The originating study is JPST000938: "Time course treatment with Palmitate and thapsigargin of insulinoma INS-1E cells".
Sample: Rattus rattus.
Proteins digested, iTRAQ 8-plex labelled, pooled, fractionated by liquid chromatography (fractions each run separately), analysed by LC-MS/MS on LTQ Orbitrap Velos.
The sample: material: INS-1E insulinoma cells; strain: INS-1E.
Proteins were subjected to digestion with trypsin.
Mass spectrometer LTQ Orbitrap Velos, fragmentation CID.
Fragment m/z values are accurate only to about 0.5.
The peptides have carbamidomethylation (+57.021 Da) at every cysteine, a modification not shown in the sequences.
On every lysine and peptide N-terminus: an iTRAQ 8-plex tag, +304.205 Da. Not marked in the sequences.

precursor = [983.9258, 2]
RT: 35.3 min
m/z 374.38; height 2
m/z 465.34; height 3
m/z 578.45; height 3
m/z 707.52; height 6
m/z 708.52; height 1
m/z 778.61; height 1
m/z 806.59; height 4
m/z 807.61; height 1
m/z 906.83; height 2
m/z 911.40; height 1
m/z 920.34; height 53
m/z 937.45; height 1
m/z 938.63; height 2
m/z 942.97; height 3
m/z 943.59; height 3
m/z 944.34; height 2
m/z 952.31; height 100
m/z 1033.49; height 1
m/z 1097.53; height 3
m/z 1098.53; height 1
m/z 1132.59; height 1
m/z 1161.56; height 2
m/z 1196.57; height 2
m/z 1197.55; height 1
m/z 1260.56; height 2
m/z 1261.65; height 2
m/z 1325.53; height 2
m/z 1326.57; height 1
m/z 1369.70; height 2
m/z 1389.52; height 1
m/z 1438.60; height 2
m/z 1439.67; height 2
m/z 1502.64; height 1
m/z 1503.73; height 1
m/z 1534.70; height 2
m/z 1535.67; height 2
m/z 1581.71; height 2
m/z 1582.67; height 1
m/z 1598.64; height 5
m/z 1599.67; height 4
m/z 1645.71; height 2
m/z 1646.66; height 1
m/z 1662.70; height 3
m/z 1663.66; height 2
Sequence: CIEVCCGSVM[+15.9949]EM[+15.9949]R (90%)
Elemental formula: C69[13C]7H131N22[15N]O27S5; Precursor mass error: -1.2 ppm; Explained intensity: 8%; Bond coverage: 5 of 12; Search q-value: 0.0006
Marked peaks: [(465.34, "b(1)"), (578.45, "b(2)"), (707.52, "b(3)"), (708.52, "b(3) M+1"), (806.59, "b(4)"), (807.61, "b(4) M+1"), (1369.70, "b(9)")]